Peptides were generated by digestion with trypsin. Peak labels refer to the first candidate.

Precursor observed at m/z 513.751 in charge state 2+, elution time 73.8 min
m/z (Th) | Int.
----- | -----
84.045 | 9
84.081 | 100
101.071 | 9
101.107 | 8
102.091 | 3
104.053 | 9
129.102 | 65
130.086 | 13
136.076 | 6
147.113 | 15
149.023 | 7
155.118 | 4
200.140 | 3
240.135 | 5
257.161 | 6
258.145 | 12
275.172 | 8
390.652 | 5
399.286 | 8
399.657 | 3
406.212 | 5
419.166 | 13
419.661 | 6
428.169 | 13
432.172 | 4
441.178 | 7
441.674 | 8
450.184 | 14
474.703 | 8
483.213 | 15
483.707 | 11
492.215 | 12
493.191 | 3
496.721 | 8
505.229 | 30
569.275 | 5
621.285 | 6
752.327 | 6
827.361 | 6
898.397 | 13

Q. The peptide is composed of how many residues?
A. It contains 8 residues.

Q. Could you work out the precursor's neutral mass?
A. 1025.487 Da, obtained as 2 × (m/z − 1.00728).

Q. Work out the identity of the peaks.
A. 147.113 is y1 +K, 275.172 is y2 +Q, 406.212 is y3 +M, 569.275 is y4 +Y, 827.361 is y6 +EE, 898.397 is y7 +A, 200.140 is b2 +KA, 621.285 is b5 +EEY, 752.327 is b6 +M, 129.102 is y1-H2O, 130.086 is y1-NH3, 257.161 is y2-H2O, 258.145 is y2-NH3, 101.107 is a1, 493.191 is internal AEEY, 84.045 is immonium E-H2O, 84.081 is immonium K-NH3, 101.071 is immonium Q, 104.053 is immonium M, 136.076 is immonium Y

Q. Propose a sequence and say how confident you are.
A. KAEEYMQK, confident

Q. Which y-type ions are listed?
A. y1, y2, y3, y4, y6 and y7.

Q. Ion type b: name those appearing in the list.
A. b2, b5 and b6.

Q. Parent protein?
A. beta-lactamase (hp1117, A5JGJ1, Helicobacter pylori), residues 233 to 240; the same sequence is also encoded elsewhere (other genes: 33).